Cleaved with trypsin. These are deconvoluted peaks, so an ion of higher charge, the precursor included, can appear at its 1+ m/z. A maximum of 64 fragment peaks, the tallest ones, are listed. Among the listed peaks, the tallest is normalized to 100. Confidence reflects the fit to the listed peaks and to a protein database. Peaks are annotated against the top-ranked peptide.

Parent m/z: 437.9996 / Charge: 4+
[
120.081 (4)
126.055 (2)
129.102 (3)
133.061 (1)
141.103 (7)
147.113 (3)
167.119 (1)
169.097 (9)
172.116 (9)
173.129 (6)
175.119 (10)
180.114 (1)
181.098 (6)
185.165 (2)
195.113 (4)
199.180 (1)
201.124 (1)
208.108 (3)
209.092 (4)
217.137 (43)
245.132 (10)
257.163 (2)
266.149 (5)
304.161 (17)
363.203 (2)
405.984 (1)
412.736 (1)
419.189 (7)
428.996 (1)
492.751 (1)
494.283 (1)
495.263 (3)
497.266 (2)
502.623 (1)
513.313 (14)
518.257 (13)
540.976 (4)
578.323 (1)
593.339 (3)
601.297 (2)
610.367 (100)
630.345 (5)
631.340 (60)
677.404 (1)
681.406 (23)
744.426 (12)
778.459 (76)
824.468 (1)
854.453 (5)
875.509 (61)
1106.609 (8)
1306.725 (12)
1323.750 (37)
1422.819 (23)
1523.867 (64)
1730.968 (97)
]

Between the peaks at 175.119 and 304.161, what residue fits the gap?
The spacing comes out at 129.042. That corresponds to glutamate (E), residue mass 129.043.

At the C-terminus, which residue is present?
Arginine, written R.

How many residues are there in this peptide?
It contains 15 residues.

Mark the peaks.
  175.119 y1
  208.108 b2-H2O
  209.092 b2-NH3
  304.161 y2
  405.984 y14⁴⁺
  495.263 b5-H2O
  497.266 y8-NH3²⁺
  540.976 y14³⁺
  601.297 y5
  854.453 y7
  1106.609 y9-NH3
  1306.725 y11-NH3
  1323.750 y11
  1422.819 y12
  1523.867 y13

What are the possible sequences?
QPTVSLLRPRPEAER, probability 99%